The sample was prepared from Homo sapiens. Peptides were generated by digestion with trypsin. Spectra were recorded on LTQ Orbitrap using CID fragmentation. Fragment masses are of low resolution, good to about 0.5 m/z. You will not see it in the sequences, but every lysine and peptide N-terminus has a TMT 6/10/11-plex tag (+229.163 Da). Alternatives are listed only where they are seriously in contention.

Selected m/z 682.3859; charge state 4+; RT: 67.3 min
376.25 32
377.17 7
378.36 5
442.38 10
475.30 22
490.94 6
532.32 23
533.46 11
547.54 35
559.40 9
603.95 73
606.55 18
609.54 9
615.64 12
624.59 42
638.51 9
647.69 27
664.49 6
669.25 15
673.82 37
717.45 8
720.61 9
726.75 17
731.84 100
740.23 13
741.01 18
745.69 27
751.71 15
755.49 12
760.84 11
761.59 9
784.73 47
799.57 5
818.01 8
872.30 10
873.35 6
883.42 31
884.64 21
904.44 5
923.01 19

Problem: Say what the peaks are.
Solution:
mz,ion
376.25,y_1 +K
475.30,y_2 +V
532.32,y_3 +G
624.59,y_10(2+)
673.82,y_11(2+) +V
717.45,y_12(2+) +S
760.84,y_13(2+) +S
923.01,y_16(2+) +PIL
559.40,b_3 +EEA
755.49,b_5 +PV
883.42,b_6 +Q
442.38,b_6(2+)
603.95,b_9(2+) +PIL
740.23,b_12(2+) +SSV
377.17,y_1 13C

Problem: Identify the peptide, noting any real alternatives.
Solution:
#1 EEAPVQPILSSVPTTEVSTGVK 99%

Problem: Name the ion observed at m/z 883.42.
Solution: What appears at m/z 883.42 is b_6, namely the first 6 residues (EEAPVQ), charge 1+.